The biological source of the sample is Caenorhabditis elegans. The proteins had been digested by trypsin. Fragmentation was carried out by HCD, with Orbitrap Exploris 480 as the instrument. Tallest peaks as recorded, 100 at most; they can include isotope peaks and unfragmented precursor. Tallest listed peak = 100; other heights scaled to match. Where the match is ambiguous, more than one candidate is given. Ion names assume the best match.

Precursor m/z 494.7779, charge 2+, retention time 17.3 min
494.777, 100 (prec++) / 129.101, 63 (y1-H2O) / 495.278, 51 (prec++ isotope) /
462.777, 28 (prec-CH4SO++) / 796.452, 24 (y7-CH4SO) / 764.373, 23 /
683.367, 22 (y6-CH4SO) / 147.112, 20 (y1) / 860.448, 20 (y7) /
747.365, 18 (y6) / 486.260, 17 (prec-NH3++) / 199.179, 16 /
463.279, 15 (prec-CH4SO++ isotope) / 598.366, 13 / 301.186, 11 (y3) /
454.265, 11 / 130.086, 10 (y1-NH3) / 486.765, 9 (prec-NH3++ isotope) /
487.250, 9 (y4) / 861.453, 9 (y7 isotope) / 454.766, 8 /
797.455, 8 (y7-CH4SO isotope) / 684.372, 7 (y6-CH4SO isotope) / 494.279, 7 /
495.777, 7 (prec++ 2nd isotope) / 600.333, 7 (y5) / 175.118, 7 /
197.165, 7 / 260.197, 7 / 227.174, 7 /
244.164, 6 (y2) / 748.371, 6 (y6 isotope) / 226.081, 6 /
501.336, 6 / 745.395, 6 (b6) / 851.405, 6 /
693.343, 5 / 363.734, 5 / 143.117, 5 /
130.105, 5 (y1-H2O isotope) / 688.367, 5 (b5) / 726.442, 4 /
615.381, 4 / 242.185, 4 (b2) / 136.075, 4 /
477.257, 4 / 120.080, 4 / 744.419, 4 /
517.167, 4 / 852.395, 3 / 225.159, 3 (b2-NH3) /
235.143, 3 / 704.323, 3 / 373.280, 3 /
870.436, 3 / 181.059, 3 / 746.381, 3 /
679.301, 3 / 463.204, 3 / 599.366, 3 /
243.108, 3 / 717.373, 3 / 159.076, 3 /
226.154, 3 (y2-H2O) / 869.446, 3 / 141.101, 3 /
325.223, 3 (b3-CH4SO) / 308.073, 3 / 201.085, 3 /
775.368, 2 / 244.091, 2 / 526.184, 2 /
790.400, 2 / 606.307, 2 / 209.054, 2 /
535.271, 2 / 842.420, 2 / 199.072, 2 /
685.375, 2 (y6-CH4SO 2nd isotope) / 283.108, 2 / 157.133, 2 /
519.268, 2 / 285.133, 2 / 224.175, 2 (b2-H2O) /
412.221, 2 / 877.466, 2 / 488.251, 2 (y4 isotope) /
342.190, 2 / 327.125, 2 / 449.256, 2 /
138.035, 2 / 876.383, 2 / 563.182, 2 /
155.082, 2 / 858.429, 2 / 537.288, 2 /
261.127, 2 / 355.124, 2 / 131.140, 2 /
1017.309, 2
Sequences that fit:
- KLM(+15.99)IE(+57.02)GPK, very likely
Chemical formula: C43H77N11O13S | Calculated monoisotopic mass: 987.5423 Da | Precursor error: -1.1 ppm | Bond coverage: 7 of 7 | Organism: Caenorhabditis elegans | Measured neutral mass: 987.541 Da